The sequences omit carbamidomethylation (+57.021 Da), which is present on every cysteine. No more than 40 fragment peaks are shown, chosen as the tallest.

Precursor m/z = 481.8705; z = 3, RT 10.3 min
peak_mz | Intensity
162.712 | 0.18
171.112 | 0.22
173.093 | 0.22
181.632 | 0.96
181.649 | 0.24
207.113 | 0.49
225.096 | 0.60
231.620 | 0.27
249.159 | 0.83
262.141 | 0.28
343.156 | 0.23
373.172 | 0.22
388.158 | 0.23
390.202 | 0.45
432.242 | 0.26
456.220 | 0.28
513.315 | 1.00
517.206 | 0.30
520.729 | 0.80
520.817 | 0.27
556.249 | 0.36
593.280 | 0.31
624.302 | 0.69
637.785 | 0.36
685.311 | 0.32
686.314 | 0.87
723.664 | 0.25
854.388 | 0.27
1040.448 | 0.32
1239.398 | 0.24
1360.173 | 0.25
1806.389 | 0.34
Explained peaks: y2 (262.141), y3 (390.202), y5 (624.302), b2 (225.096), b3 (388.158), b4 (517.206), y3-17 (373.172)
Ranked matches:
#1 SHYESSESFQDK (0.99)
Modifications: none
Formula: C61H86N16O25
Matched intensity: 22%
Source protein: Thiosulfate sulfurtransferase TUM1 (TUM1, Q08686)
Protein positions: 149-160
Order not shown by the fragments: S1-H2, S5-E7, S8-F9, D11-K12

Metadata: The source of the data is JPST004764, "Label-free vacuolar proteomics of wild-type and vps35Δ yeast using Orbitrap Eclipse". The sample material stems from Saccharomyces cerevisiae. Sample conditions: strain: BY4741; material: isolated vacuoles; genotype: vps35 deletion; time: stationary phase. Cleaved with trypsin. How were the spectra acquired? On Orbitrap Eclipse, using HCD.